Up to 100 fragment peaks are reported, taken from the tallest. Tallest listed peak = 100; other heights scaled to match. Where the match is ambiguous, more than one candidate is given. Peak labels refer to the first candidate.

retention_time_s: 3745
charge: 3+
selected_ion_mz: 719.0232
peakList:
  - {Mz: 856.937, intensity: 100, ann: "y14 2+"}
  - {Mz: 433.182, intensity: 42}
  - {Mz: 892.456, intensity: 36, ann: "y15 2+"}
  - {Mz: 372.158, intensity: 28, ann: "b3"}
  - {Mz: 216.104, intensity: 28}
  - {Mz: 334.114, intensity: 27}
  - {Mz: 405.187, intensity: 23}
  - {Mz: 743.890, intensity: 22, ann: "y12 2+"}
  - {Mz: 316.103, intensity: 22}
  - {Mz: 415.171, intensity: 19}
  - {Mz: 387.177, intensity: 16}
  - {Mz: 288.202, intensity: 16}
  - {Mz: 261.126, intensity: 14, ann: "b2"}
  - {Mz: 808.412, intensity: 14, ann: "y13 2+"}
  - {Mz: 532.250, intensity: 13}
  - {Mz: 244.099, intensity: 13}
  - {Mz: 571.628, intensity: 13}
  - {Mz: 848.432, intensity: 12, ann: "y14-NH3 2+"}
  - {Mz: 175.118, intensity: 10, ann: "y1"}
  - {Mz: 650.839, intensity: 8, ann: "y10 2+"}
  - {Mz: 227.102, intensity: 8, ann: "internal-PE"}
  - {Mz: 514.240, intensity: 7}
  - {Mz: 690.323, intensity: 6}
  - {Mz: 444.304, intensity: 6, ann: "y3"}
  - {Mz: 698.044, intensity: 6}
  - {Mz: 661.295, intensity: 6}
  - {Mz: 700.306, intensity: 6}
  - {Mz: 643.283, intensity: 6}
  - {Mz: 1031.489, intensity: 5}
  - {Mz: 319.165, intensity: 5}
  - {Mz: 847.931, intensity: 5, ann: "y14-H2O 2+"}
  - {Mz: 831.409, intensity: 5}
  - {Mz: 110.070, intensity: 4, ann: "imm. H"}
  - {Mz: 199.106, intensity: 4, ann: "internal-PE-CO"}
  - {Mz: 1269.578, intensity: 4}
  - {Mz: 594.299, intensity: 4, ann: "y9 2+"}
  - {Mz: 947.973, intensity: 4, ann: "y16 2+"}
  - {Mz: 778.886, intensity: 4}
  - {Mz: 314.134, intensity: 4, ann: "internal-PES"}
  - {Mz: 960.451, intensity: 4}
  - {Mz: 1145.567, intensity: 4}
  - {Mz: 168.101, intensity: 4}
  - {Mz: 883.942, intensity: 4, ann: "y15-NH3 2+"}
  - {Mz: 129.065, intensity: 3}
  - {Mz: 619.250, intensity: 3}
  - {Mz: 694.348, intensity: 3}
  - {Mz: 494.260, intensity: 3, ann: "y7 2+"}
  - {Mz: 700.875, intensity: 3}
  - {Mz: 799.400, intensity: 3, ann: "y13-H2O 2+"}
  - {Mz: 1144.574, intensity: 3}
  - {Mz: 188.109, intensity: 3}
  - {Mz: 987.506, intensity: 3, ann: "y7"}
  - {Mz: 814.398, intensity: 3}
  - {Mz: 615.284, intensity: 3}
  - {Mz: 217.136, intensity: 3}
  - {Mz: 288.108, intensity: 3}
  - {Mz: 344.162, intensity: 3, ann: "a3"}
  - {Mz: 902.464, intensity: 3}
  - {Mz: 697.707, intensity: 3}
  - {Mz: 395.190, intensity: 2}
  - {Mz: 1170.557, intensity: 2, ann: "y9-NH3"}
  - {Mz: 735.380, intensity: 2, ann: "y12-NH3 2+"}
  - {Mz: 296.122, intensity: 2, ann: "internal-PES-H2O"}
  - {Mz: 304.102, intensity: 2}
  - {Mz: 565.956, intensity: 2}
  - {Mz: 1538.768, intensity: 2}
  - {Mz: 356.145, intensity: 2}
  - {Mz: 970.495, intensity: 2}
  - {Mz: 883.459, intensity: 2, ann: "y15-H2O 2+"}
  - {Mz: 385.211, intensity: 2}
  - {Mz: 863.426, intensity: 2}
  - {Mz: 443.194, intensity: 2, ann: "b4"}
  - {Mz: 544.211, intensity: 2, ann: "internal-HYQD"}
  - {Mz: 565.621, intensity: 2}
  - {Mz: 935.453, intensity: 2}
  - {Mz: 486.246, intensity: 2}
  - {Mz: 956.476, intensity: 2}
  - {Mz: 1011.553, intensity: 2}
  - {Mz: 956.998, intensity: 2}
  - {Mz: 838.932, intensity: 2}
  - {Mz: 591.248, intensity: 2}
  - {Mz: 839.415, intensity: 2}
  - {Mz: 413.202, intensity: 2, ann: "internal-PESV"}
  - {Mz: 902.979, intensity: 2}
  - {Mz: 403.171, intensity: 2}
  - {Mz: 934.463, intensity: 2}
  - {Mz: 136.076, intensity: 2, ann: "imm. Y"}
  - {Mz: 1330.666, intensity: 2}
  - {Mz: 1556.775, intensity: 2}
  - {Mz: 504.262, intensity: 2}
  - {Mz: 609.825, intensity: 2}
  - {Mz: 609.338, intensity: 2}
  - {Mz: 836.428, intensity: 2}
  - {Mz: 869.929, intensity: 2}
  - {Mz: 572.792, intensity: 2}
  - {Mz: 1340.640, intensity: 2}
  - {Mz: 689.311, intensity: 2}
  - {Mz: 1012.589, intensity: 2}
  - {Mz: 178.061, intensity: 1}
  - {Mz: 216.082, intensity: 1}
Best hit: M[+15.9949]LQ[-17.0265]APESVLAEHYQDLRR (prob. 75%)
Measured neutral mass: 2154.048 Da

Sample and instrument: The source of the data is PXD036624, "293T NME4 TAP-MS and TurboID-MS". The sample was obtained from Homo sapiens. The sample: strain: HEK293T; material: cells; treatment: bait: NME4. Digestion: trypsin. Spectra were recorded on Q Exactive HF using HCD fragmentation.